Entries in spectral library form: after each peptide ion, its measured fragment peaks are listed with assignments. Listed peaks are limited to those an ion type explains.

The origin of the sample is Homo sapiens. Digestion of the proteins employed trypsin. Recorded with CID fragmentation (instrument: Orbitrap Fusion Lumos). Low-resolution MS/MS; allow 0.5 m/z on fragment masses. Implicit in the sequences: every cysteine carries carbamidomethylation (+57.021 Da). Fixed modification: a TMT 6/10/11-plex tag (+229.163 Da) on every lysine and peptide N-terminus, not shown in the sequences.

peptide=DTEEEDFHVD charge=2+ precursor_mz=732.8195
<peaks>
345.24:1 = b1
370.25:5 = y3
517.30:10 = y4
518.28:2 = y4 13C
575.30:3 = b3
607.88:4 = b8-H2O^2
616.90:100 = b8^2
666.41:48 = b9^2
704.34:4 = b4
723.91:4 = precursor-H2O^2
833.53:5 = b5
948.59:50 = b6
1095.70:64 = b7
1232.54:2 = b8
</peaks>
Chance of being right: 99%

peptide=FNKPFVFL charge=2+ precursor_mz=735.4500
<peaks>
349.26:1 = a1
377.26:4 = b1
491.28:4 = b2
546.88:50 = b5^2
596.45:100 = b6^2
622.30:3 = y5
669.96:68 = b7^2
820.56:2 = a3
848.49:10 = b3
849.48:2 = b3 13C
1092.68:2 = b5
1093.90:7 = y7
1191.76:2 = b6
</peaks>
Chance of being right: 99%